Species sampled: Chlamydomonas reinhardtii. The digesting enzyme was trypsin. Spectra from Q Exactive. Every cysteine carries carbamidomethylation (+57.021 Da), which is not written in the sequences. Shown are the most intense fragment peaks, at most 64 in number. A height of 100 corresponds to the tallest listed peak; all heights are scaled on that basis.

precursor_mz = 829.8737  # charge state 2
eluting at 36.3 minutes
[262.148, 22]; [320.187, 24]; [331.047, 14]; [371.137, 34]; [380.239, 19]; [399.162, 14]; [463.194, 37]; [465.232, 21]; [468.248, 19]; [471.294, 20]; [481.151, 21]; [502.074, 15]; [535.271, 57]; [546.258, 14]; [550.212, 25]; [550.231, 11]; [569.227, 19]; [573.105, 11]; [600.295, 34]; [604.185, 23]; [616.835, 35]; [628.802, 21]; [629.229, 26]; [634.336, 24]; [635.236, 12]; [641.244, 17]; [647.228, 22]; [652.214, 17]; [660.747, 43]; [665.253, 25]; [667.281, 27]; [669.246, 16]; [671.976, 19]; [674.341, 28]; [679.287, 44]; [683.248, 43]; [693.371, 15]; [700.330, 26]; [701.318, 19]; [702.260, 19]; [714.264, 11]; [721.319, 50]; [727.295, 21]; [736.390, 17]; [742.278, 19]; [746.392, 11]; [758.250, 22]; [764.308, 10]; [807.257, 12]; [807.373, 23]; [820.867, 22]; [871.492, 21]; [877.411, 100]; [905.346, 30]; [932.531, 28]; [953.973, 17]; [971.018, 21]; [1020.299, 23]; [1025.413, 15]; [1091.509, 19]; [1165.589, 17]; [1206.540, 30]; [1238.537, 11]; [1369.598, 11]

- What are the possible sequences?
  TTSYDDVGGEVAAMSR
How sure: confident, 99%
Not ruled out: -

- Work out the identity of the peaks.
    262.148 y2
  481.151 internal SYDD
  535.271 y5
  546.258 y11 2+
  550.212 b5-H2O
  634.336 y6
  665.253 b6-H2O
  683.248 b6
  764.308 b7-H2O
  820.867 prec-H2O 2+
  877.411 y9
  1025.413 b10
  1091.509 y11
  1206.540 y12
  1369.598 y13

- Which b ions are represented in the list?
  b6 and b10.

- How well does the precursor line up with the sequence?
  m/z calculated: 829.8700. Resulting error: +4.5 ppm.

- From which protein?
  GTPase Der (CHLRE_03g172250v5, A0A2K3DX45), residues 426 to 441.